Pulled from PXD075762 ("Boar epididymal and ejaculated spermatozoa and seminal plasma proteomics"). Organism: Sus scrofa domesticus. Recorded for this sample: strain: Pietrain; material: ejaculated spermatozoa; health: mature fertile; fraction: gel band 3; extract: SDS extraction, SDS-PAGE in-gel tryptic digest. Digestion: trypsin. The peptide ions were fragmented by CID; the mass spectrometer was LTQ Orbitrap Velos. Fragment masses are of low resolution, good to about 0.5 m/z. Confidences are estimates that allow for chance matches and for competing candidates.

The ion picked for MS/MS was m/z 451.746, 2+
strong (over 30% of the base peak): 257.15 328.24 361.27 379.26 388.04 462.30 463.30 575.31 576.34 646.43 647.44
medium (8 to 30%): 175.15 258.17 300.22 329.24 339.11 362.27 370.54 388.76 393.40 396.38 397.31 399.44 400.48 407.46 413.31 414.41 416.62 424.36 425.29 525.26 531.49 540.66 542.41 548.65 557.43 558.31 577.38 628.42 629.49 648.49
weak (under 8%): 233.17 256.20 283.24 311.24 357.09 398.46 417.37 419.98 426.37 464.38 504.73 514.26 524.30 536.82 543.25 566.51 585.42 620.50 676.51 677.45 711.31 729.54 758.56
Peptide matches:
1. AGQALTWR - secure, 99%
Mods: none
Chemical formula: C40H63N13O11
Cleavages seen: 6 of 7
Measured neutral mass: 901.477 Da
Order not fixed by the main ion series: A1-G2
Peak assignments:
y1+: 175.15
y2+: 361.27
y3+: 462.30
y4+: 575.31
y5+: 646.43
y6++: 388.04
b3+: 257.15
b4+: 328.24
b6+: 542.41
y5-H2O+: 628.42
b4-NH3+: 311.24
b5-NH3+: 424.36
b6-H2O+: 524.30
b6-NH3+: 525.26
b7-NH3+: 711.31
a4+: 300.22
a5+: 413.31
b6+ M+1: 543.25